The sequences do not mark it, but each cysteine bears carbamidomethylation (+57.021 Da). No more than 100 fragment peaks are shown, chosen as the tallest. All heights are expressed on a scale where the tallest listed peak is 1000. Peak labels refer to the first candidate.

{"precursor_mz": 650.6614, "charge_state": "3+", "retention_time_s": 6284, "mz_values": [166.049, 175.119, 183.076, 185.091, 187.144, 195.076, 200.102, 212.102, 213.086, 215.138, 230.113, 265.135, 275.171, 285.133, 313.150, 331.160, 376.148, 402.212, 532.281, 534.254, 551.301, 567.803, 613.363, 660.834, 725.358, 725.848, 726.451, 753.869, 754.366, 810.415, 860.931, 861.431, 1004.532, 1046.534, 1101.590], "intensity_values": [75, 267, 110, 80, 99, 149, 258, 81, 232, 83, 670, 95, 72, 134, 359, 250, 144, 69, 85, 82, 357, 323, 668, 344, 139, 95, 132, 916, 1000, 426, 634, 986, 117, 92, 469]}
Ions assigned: 754.366 = y13^2 iso1; 861.431 = y15^2 iso1; 753.869 = y13^2; 230.113 = b2; 860.931 = y15^2; 810.415 = y14^2; 313.150 = b3-H2O; 660.834 = y11^2; 567.803 = y9^2; 175.119 = y1; 331.160 = b3; 213.086 = b2-NH3; 725.358 = y12^2; 187.144 = internal TL-CO; 1046.534 = y8-NH3; 532.281 = y8^2; 215.138 = internal TL; 212.102 = b2-H2O
Call: TQTLGEGEAPVFYRPER 0.99
Modifications: none
Molecular formula: C86H132N24O28
Cleavages seen: 8 of 16
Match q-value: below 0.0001

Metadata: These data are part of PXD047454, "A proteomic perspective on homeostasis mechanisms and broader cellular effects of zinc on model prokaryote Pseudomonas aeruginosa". The biological material was derived from Pseudomonas aeruginosa PAO1. The sample: material: cells; medium: M9 minimal medium; time: 16 h (mid-log phase). Enzyme used for proteolysis: trypsin. Acquired on Q Exactive.